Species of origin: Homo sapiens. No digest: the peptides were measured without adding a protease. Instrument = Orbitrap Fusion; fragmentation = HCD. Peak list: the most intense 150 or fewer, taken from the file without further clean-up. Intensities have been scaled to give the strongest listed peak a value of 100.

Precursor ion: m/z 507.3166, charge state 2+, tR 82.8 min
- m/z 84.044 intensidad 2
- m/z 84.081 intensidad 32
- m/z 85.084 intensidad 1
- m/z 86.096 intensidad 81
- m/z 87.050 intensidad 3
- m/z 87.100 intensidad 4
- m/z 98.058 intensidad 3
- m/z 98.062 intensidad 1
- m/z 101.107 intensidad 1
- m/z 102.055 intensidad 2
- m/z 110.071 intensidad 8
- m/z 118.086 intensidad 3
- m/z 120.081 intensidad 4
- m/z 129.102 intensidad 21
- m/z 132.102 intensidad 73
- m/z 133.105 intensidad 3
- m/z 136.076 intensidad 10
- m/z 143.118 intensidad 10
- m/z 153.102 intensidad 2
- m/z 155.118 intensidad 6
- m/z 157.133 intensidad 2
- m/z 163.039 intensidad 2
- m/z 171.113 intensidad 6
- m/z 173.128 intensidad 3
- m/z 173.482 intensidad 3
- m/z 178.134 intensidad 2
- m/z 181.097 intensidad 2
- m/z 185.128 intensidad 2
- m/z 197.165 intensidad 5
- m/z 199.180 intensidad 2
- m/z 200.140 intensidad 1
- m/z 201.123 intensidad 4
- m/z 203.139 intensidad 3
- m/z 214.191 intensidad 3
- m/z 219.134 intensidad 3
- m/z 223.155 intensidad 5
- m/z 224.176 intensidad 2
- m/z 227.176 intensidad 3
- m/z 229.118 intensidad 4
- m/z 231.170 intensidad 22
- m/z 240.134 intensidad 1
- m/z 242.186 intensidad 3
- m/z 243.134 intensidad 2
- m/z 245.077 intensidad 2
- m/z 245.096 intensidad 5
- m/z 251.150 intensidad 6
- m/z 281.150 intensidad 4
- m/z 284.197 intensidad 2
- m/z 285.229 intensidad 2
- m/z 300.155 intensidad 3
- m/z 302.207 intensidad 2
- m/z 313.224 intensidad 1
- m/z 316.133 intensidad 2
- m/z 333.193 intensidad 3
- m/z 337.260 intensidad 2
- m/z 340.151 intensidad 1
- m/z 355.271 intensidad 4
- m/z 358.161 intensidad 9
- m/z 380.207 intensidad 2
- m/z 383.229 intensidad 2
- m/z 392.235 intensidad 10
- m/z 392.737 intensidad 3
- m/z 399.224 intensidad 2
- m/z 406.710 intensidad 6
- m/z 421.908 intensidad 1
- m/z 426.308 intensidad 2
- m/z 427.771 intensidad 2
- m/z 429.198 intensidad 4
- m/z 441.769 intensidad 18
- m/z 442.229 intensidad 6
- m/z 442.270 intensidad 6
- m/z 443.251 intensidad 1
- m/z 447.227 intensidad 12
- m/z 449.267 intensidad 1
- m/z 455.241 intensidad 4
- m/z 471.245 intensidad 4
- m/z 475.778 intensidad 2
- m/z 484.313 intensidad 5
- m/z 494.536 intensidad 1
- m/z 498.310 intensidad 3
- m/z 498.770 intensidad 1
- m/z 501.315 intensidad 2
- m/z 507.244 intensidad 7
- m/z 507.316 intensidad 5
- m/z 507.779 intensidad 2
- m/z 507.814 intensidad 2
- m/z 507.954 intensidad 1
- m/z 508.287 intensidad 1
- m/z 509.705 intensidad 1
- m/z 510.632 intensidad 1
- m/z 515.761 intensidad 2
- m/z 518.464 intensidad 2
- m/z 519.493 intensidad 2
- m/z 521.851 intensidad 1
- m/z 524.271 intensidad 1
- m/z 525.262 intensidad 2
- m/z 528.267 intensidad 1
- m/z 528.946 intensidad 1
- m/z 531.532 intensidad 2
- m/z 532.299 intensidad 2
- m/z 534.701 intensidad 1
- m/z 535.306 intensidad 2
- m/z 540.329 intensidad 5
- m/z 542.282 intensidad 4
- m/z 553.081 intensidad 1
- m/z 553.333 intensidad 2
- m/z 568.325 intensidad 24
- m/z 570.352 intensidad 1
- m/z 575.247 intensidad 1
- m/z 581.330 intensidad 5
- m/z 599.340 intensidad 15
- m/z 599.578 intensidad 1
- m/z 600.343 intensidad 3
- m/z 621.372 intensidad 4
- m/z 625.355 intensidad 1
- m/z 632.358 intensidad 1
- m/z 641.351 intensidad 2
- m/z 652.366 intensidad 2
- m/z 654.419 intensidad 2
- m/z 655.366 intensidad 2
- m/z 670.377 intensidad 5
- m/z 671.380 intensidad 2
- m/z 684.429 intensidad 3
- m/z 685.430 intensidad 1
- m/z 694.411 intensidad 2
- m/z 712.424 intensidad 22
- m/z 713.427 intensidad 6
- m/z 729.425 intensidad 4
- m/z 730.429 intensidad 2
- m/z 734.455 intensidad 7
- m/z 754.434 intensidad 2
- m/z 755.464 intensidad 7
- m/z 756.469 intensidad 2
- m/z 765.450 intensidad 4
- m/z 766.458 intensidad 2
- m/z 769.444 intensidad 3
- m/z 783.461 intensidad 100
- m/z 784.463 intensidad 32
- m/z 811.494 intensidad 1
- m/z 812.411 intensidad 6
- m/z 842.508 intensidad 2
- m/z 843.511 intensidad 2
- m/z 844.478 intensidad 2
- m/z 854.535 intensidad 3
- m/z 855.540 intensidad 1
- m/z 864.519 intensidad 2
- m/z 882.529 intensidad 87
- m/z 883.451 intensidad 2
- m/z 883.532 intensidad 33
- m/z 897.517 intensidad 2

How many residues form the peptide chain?
9 residues in total.

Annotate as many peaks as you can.
132.10 -> y1, 231.17 -> y2, 302.21 -> y3, 242.19 -> b2, 355.27 -> b3, 484.31 -> b4, 599.34 -> b5, 712.42 -> b6, 783.46 -> b7, 392.24 -> b7++, 882.53 -> b8, 441.77 -> b8++, 641.35 -> y6-H2O, 754.43 -> y7-H2O, 224.18 -> b2-H2O, 337.26 -> b3-H2O, 581.33 -> b5-H2O, 694.41 -> b6-H2O, 765.45 -> b7-H2O, 383.23 -> b7-H2O++, 864.52 -> b8-H2O, 101.11 -> a1, 214.19 -> a2, 684.43 -> a6, 755.46 -> a7, 854.54 -> a8, 498.31 -> p-H2O++, 507.32 -> p++, 157.13 -> internal-IA-CO, 185.13 -> internal-IA, 199.18 -> internal-LL-CO, 201.12 -> internal-DI-CO, 227.18 -> internal-LL, 229.12 -> internal-DI, 243.13 -> internal-LE, 245.08 -> internal-ED, 300.16 -> internal-DIA, 340.15 -> internal-LED-H2O, 358.16 -> internal-LED, 429.20 -> internal-EDIA, 471.25 -> internal-LLED, 84.04 -> imm(E-H2O), 84.08 -> imm(K-NH3), 86.10 -> imm(L/I), 102.06 -> imm(E), 85.08 -> imm(K-NH3) iso1, 87.10 -> imm(L/I) iso1, 133.11 -> y1 iso1, 392.74 -> b7++ iso1, 442.27 -> b8++ iso1, 507.81 -> p++ iso1, 600.34 -> b5 iso1, 685.43 -> a6 iso1, 713.43 -> b6 iso1, 756.47 -> a7 iso1, 766.46 -> b7-H2O iso1, 784.46 -> b7 iso1, 855.54 -> a8 iso1, 883.53 -> b8 iso1

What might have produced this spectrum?
1. KLLEDIAVL 0.99
Further peaks fit a co-eluting peptide: GIIDINVRL, charge 2, m/z 506.81; its peaks: 171.11 -> b2, 284.20 -> b3, 399.22 -> b4, 501.32 -> y4, 729.43 -> y6, 842.51 -> y7